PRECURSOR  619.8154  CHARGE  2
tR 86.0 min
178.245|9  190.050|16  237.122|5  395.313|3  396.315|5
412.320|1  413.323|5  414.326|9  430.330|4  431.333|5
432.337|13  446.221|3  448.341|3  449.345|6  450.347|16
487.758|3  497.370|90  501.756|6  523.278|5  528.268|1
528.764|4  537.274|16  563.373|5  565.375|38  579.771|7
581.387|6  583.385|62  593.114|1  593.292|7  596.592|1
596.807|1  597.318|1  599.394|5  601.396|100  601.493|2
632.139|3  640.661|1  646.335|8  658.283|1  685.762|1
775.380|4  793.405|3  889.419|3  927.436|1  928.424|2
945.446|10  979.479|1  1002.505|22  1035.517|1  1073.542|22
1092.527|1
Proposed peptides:
* KMWSIENIAF, firm, 99%
Mods: none | Calculated monoisotopic mass: 1237.6165 Da | Protein's organism: Homo sapiens | Neutral mass: 1237.616 Da | Stretches of unproven order: K1-M2, S4-I5
Ion assignments:
y2	237.122
b3	446.221
b8^2	501.756
b9-18^2	528.268
b9-17^2	528.764
b9^2	537.274
y5	593.292
b5	646.335
b6	775.380
y7	793.405
b7	889.419
y8	979.479
b8	1002.505
b9	1073.542

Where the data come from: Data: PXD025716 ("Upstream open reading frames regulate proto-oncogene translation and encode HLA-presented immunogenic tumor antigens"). Source species: Homo sapiens. The sample: material: CD34-enriched hematopoietic progenitor cells from mobilized blood; clinical group: benign (no hematological malignancy); extract: HLA class I peptides (W6/32 immunoaffinity); method: nano-LC-MS/MS, Orbitrap Fusion Lumos, CID, positive. The peptides were not produced by a protease digestion step. Fragmentation mode: CID.